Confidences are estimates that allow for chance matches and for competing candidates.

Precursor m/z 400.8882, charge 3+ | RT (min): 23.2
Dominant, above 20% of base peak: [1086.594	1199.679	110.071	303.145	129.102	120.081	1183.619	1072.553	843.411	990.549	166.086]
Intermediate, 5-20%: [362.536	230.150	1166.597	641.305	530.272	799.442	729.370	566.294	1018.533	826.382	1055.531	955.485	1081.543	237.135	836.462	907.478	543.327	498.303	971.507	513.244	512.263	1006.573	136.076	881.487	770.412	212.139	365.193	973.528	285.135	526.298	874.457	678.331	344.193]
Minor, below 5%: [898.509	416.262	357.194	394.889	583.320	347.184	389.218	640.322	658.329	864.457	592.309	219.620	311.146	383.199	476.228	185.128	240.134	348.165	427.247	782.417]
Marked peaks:
y1: 166.086
y2: 303.145
y4: 530.272
y5: 658.329
y6: 729.370
y7: 843.411
y8: 971.507
y9: 1072.553
b2: 230.150
b5: 543.327
b7: 799.442
b8: 898.509
y2-H2O: 285.135
y4-H2O: 512.263
y4-NH3: 513.244
y5-NH3: 641.305
y7-NH3: 826.382
y9-NH3: 1055.531
b2-H2O: 212.139
b5-NH3: 526.298
b7-NH3: 782.417
b8-NH3: 881.487
p-H2O^3: 394.889
internal VH: 237.135
internal TKN: 344.193
internal QVH: 365.193
Imm-H: 110.071
Imm-F: 120.081
What it could be:
* KTKNAQQVHF	99%
Modifications: none
Elemental formula: C53H85N17O15
Calculated monoisotopic mass: 1199.6411 Da
Precursor error: +1.4 ppm
Share of listed intensity explained: 48%
Backbone bonds with an ion: 9 of 9
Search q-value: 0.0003
Precursor neutral mass: 1199.643 Da
Residues whose order the peaks leave open: none

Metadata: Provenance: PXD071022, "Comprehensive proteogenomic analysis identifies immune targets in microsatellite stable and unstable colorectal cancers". Biological source: Homo sapiens. Recorded for this sample: material: primary tumor tissue (colon); clinical group: colorectal adenocarcinoma; extract: HLA class I peptides (W6/32 immunoprecipitation). Data were acquired on peptides that had not been treated with a protease. Instrument for these spectra: Orbitrap Ascend.